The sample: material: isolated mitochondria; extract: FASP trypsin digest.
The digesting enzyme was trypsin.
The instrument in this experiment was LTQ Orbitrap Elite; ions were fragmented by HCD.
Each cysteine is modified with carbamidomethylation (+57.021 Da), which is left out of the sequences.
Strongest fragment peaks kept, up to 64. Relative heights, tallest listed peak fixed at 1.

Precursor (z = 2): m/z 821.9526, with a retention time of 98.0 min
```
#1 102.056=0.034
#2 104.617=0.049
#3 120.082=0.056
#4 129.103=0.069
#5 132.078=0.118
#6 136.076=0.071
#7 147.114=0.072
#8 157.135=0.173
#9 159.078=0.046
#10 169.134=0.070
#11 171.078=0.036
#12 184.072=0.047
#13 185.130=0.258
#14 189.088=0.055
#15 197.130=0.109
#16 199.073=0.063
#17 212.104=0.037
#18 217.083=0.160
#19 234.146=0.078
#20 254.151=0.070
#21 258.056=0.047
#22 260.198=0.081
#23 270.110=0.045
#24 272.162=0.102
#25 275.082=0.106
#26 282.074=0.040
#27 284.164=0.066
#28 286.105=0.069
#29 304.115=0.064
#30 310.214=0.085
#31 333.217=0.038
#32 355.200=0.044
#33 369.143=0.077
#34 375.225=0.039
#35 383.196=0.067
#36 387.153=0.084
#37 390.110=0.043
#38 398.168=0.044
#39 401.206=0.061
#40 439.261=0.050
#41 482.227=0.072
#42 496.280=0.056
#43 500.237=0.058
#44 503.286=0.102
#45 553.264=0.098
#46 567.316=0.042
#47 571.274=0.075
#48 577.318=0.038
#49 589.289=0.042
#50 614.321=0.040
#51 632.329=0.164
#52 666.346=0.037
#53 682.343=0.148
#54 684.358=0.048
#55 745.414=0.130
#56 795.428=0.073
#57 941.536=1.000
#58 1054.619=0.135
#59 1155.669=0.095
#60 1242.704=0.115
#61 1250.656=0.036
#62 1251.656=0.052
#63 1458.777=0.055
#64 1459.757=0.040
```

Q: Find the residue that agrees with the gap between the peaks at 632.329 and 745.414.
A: The difference is 113.085, which corresponds to leucine or isoleucine (L/I), residue mass 113.084.

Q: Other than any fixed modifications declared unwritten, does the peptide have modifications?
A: No, none.

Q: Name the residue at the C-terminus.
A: K, lysine.

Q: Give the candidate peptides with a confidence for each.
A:
  LASESTLPVIEQDLK (confident, 99%)

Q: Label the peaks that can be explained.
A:
imm. E: 102.056
y1-18: 129.103
y1: 147.114
a2: 157.135
int. AS: 159.078
int. PV-28: 169.134
int. ST-18: 171.078
b2: 185.130
int. ST: 189.088
int. PV: 197.130
int. SE-18: 199.073
int. SE: 217.083
b3-18: 254.151
y2: 260.198
b3: 272.162
int. SES-18: 286.105
int. SES: 304.115
int. LPV: 310.214
y3: 375.225
b4-18: 383.196
b4: 401.206
int. PVIE: 439.261
y4: 503.286
int. PVIEQ: 567.316
b6-18: 571.274
b6: 589.289
y5-18: 614.321
y5: 632.329
int. PVIEQD: 682.343
b7-18: 684.358
y6: 745.414
y8: 941.536
y9: 1054.619
y10: 1155.669
y11: 1242.704
b12-17: 1251.656
y13: 1458.777
Probable second peptide in the scan: NCDPNADLMLYVSK (2+, m/z 820.38): y2 234.146, b2 275.082, y3 333.217, b3 390.110, y4 496.280, y11 1250.656